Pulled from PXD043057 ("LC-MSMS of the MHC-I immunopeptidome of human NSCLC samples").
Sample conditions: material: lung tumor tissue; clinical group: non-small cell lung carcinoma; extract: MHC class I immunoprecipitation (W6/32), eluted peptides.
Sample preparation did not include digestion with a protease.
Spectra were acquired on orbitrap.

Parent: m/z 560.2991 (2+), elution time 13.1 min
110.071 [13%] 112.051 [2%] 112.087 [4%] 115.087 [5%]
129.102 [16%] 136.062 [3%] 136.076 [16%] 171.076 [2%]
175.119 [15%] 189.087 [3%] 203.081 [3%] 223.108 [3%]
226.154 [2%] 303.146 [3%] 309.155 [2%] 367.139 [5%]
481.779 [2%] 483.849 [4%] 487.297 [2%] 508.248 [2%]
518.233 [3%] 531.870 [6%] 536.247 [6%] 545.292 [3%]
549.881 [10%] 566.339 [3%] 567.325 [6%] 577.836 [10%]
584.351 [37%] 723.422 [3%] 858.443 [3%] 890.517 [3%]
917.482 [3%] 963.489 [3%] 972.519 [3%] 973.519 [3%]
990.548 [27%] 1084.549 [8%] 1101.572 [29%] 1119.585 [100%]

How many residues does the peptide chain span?
A total of 9 residues.

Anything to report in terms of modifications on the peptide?
The answer is no.

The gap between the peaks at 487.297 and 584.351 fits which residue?
The observed gap, 97.054, agrees with the residue mass of proline (P), 97.053.

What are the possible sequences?
ESYRPPKSR
How sure: 99%
Alternative assignments: none close

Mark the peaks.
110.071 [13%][?] 112.051 [2%][?] 112.087 [4%][Imm-R-NH3] 115.087 [5%][?]
129.102 [16%][?] 136.062 [3%][?] 136.076 [16%][Imm-Y] 171.076 [2%][?]
175.119 [15%][y1] 189.087 [3%][a2] 203.081 [3%][?] 223.108 [3%][?]
226.154 [2%][?] 303.146 [3%][?] 309.155 [2%][?] 367.139 [5%][?]
481.779 [2%][?] 483.849 [4%][?] 487.297 [2%][y4] 508.248 [2%][a4]
518.233 [3%][b4-H2O] 531.870 [6%][?] 536.247 [6%][b4] 545.292 [3%][?]
549.881 [10%][?] 566.339 [3%][y5-H2O] 567.325 [6%][y5-NH3] 577.836 [10%][?]
584.351 [37%][y5] 723.422 [3%][y6-NH3] 858.443 [3%][b7] 890.517 [3%][?]
917.482 [3%][?] 963.489 [3%][?] 972.519 [3%][?] 973.519 [3%][y8-NH3]
990.548 [27%][y8] 1084.549 [8%][?] 1101.572 [29%][?] 1119.585 [100%][precursor]